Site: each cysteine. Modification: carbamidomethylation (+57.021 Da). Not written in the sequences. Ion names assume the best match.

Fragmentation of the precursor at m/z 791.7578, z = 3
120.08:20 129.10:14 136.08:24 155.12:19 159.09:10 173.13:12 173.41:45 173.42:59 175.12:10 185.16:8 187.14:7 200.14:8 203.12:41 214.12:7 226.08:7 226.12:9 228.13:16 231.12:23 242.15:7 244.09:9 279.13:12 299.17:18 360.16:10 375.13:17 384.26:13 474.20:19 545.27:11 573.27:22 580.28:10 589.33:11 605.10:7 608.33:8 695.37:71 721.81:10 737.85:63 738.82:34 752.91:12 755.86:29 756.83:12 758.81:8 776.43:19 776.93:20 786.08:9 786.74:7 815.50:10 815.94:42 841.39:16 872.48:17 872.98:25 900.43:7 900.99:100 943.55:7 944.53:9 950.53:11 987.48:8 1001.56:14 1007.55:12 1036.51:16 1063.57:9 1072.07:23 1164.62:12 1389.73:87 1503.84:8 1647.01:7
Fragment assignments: 129.10 y(1)-H2O | 136.08 imm(Y) | 203.12 a(2) | 214.12 internal NV | 226.08 internal EN-H2O | 226.12 internal PQ | 228.13 internal GLG | 231.12 b(2) | 242.15 internal LGA | 244.09 internal EN | 299.17 internal GLGA | 360.16 b(3) | 375.13 internal MEN | 474.20 b(4) | 545.27 a(5) | 573.27 b(5) | 589.33 y(5) | 695.37 y(12)++ | 786.08 parent-NH3+++ | 815.50 y(7) | 815.94 y(15)++ | 872.48 y(16)++ | 872.98 y(16)++ 13C | 900.99 y(17)++ | 944.53 y(8) | 950.53 y(18)++ | 1001.56 y(9) | 1007.55 y(19)++ | 1072.07 y(20)++ | 1164.62 y(10) | 1389.73 y(12)
Sequence: VMENVGLGALPQYGELLADKQK
ID confidence: 99%
Modified residues: none; Elemental formula: C105H173N27O33S; Mass error: +4.5 ppm; Cleavages seen: 12 of 21; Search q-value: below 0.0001; Protein match: B-cell lymphoma/leukemia 11B (BCL11B, Q9C0K0); Protein positions: 598-619; Organism: Homo sapiens

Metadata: Taxon: Homo sapiens. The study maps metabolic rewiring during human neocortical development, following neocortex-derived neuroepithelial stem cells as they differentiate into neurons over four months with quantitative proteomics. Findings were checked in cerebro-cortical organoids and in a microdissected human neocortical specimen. Enzymatic digestion was performed using trypsin. Mass spectrometer: Orbitrap Fusion. Fragmentation method: HCD.